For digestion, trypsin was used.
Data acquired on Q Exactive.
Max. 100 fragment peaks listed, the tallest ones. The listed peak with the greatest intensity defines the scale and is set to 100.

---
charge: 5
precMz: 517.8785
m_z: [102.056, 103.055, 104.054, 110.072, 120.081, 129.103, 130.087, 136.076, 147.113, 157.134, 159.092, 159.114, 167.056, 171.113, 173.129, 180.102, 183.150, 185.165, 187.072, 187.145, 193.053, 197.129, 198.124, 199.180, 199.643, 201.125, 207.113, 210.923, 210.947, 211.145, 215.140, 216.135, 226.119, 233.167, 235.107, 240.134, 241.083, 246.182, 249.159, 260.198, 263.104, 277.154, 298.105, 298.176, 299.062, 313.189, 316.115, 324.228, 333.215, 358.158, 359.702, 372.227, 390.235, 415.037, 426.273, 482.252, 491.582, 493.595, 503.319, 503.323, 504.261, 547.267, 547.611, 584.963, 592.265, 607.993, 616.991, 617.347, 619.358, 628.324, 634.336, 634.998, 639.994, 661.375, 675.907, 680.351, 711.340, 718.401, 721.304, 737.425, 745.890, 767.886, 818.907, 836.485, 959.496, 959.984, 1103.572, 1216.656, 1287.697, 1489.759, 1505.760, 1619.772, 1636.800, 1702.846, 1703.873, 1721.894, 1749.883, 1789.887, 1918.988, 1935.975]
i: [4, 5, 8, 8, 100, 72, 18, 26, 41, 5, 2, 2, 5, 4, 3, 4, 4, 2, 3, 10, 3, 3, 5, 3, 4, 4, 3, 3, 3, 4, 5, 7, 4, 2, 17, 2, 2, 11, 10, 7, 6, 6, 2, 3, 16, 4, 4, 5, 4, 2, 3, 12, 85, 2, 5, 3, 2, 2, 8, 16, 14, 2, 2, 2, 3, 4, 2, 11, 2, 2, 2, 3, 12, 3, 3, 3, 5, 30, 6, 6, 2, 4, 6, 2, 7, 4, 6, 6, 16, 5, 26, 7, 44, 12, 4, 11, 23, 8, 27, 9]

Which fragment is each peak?
147.113 [y1+] | 246.182 [y2+] | 333.215 [y3+] | 390.235 [y4+] | 503.319 [y5+] | 737.425 [y7+] | 836.485 [y8+] | 617.347 [y11++] | 216.135 [b2+] | 313.189 [b3+] | 426.273 [b4+] | 628.324 [b11++] | 1489.759 [b13+] | 1636.800 [b14+] | 818.907 [b14++] | 1749.883 [b15+] | 616.991 [b16+++] | 1935.975 [b17+] | 129.103 [y1-H2O+] | 130.087 [y1-NH3+] | 372.227 [y4-H2O+] | 1216.656 [y11-NH3+] | 198.124 [b2-H2O+] | 1619.772 [b14-NH3+] | 1918.988 [b17-NH3+] | 959.496 [b17-H2O++] | 959.984 [b17-NH3++] | 1721.894 [a15+] | 171.113 [internal LG] | 183.150 [internal PI-CO] | 207.113 [internal SF-CO] | 211.145 [internal PI] | 235.107 [internal SF] | 298.176 [internal SPI] | 324.228 [internal PIL] | 102.056 [imm(E)] | 104.054 [imm(M)] | 110.072 [imm(H)] | 120.081 [imm(F)] | 136.076 [imm(Y)]

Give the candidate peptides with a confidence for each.
KSPILVYGHMEPHM[+15.9949]IVSFLGSVK
Confidence in the match: 90%
Lower-ranked matches: KSPILVYGHM[+15.9949]EPHMIVSFLGSVK, 10%